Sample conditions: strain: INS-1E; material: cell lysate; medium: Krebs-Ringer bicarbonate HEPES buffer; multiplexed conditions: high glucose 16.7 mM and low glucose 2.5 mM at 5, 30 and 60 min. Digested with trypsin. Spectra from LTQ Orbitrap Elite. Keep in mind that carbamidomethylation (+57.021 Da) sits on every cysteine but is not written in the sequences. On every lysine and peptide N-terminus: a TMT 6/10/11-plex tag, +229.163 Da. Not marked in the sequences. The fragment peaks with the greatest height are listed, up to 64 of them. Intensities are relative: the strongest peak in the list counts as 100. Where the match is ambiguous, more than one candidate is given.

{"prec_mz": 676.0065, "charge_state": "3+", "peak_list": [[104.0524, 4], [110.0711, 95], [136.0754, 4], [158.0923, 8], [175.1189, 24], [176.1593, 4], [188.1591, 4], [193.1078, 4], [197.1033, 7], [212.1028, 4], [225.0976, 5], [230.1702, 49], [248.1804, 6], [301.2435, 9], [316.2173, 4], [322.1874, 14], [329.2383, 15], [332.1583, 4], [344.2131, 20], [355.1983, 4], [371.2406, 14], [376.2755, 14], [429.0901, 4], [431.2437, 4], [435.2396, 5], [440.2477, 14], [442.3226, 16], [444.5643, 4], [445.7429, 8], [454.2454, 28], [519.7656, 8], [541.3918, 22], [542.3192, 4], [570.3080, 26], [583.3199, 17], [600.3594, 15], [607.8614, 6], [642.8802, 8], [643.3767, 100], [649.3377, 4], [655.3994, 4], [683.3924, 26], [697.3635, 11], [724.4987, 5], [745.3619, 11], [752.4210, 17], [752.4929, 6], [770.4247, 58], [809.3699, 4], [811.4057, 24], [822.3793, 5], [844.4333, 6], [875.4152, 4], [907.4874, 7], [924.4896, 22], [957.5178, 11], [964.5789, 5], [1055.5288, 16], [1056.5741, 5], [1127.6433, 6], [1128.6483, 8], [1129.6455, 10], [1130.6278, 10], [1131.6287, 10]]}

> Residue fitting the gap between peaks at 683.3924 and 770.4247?
Gap 87.0323: serine (S), residue mass 87.0320.

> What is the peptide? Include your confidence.
1. NPEISHMLNNPDIM[Oxidation]R: 0.95

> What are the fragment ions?
* 104.0524 = M immonium
* 110.0711 = H immonium
* 158.0923 = y1-NH3
* 175.1189 = y1
* 230.1702 = tag ion
* 316.2173 = a1
* 344.2131 = b1
* 371.2406 = y3-CH4SO
* 435.2396 = y3
* 454.2454 = b6++
* 519.7656 = b7++
* 542.3192 = a3
* 570.3080 = b3
* 583.3199 = y5-CH4SO
* 655.3994 = a4
* 683.3924 = b4
* 697.3635 = y6-CH4SO
* 752.4210 = b5-H2O
* 770.4247 = b5
* 811.4057 = y7-CH4SO
* 907.4874 = b6
* 924.4896 = y8-CH4SO
* 1055.5288 = y9-CH4SO